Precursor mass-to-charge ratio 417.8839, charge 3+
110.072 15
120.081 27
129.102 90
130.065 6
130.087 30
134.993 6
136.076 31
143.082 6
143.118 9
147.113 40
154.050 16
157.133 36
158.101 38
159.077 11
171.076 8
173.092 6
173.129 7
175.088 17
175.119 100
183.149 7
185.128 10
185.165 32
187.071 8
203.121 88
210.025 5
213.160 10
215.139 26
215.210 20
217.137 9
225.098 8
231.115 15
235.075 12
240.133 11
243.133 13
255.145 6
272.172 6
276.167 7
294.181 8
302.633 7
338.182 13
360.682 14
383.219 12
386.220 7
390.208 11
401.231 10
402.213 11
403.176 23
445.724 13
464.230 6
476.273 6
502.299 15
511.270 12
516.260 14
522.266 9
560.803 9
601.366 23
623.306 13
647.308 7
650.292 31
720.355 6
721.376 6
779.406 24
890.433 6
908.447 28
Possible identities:
  MVIEKENNFK: very high
Modified residues: none
Theoretical neutral mass: 1250.6329 Da
Intensity explained: 36%
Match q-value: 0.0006
From protein: Catalase (LOC100826491, I1HA44)
Protein positions: 420-429
Protein's organism: Brachypodium distachyon
Neutral mass: 1250.630 Da
Residues the ladder does not order: K5-E6
Labelled peaks: [(120.081, "imm. F"), (129.102, "y1-H2O"), (130.087, "y1-NH3"), (147.113, "y1"), (203.121, "a2"), (231.115, "b2"), (294.181, "y2"), (390.208, "y6++"), (445.724, "y7-H2O++"), (511.270, "y8++"), (522.266, "y4"), (560.803, "y9++"), (779.406, "y6"), (890.433, "y7-H2O"), (908.447, "y7")]

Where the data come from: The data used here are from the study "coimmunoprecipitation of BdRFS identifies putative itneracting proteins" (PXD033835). Taxon: Brachypodium distachyon. Sample conditions: material: leaf; health: healthy; extract: co-immunoprecipitation eluate, in-gel trypsin digest. Digestion was done with trypsin. Recorded with HCD fragmentation (instrument: Q Exactive HF).